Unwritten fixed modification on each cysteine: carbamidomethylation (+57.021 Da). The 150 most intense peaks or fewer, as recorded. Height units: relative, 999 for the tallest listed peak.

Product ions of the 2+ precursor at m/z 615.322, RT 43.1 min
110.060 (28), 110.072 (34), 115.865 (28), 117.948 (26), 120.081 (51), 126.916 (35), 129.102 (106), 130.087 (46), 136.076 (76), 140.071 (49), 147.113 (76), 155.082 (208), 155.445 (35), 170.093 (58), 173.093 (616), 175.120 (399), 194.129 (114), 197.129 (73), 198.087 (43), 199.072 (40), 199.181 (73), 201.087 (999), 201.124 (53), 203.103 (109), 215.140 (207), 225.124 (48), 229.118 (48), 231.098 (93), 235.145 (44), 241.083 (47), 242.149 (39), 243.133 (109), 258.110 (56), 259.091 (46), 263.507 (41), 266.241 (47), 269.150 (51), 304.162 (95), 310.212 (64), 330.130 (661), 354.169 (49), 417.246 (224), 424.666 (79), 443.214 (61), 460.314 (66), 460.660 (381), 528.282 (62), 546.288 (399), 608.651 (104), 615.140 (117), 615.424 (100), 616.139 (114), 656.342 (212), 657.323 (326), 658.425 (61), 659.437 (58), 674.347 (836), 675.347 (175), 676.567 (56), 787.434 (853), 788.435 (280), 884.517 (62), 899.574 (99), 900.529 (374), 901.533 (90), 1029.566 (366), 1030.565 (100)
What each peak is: b(2) at 201.087; y(6) at 787.434; y(5) at 674.347; b(3) at 330.130; a(2) at 173.093; y(4) at 546.288; y(1) at 175.120; y(8) at 1029.566; y(5)-NH3 at 657.323; y(6) isotope at 788.435; y(3) at 417.246; y(5)-H2O at 656.342; EL-CO internal at 215.140; y(5) isotope at 675.347; EL internal at 243.133; y(8) isotope at 1030.565; y(2) at 304.162; EE-CO internal at 231.098; y(4)-H2O at 528.282; b(4) at 443.214; QE internal at 258.110; EL-H2O internal at 225.124; EE-H2O internal at 241.083; EE internal at 259.091; IQ internal at 242.149
Best hit: AEELIQEIQ[+0.9840]R [confident, 99%]
Mods: deamidation on Q9 | Intensity explained: 68% | Organism: Homo sapiens | Order not shown by the fragments: A1-E2

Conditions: Taxon: Homo sapiens. The digestion used trypsin. Fragmentation | HCD.